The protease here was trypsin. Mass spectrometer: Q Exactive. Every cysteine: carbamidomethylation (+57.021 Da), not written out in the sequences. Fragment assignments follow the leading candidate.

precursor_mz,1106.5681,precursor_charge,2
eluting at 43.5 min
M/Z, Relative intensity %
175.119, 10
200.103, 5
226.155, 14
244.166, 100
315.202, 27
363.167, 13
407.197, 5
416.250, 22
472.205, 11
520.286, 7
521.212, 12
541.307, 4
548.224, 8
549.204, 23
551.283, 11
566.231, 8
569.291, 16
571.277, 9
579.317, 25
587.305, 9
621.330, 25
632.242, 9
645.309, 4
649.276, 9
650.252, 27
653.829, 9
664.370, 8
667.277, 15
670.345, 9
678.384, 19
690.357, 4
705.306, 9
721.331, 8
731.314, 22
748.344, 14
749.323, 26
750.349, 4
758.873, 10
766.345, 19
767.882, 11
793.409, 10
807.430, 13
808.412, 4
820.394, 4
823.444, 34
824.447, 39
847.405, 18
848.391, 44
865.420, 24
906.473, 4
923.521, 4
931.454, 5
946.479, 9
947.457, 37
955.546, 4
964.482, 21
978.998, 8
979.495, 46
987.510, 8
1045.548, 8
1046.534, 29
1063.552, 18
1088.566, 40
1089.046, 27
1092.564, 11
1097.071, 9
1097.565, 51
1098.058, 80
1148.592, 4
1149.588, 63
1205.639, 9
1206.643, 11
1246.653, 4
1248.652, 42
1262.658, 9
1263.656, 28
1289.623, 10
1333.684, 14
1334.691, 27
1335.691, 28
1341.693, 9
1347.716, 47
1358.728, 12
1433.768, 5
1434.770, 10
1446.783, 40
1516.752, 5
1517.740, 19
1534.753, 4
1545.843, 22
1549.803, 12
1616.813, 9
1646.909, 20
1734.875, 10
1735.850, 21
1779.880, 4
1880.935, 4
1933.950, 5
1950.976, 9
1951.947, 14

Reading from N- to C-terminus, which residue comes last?
K (lysine).

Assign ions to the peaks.
244.166 -> y2; 1098.058 -> precursor-NH3++; 1149.588 -> y11; 1097.565 -> precursor-H2O++; 1347.716 -> y13; 848.391 -> b8-NH3; 1248.652 -> y12; 1446.783 -> y14; 947.457 -> b9-NH3; 1046.534 -> b10-NH3; 315.202 -> y3; 650.252 -> b6-NH3; 749.323 -> b7-NH3; 579.317 -> y5; 865.420 -> b8; 549.204 -> b5-NH3; 416.250 -> y4; 1545.843 -> y15; 964.482 -> b9; 1646.909 -> y16; 678.384 -> y6; 766.345 -> b7; 1517.740 -> b15-NH3; 1063.552 -> b10; 847.405 -> b8-H2O; 667.277 -> b6; 748.344 -> b7-H2O; 1951.947 -> b19-NH3; 226.155 -> y2-H2O; 767.882 -> b15++; 1092.564 -> y10; 1289.623 -> b13-NH3; 758.873 -> b15-H2O++; 793.409 -> y7; 946.479 -> b9-H2O; 1950.976 -> b19-H2O; 653.829 -> b13++; 1616.813 -> b16-NH3; 649.276 -> b6-H2O; 566.231 -> b5; 1045.548 -> b10-H2O; 548.224 -> b5-H2O; 1516.752 -> b15-H2O; 645.309 -> b13-NH3++; 1534.753 -> b15; 1779.880 -> b17-NH3; 1880.935 -> b18-NH3; 808.412 -> b16-H2O++

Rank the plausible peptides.
* QEGNHTVVVVGGEIDVYTAPK	99%

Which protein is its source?
Anti-sigma factor antagonist (FRAAL6574, Q0RBI8), residues 9 to 29.

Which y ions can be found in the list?
y2, y3, y4, y5, y6, y7, y10, y11, y12, y13, y14, y15 and y16.

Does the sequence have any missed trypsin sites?
No missed sites.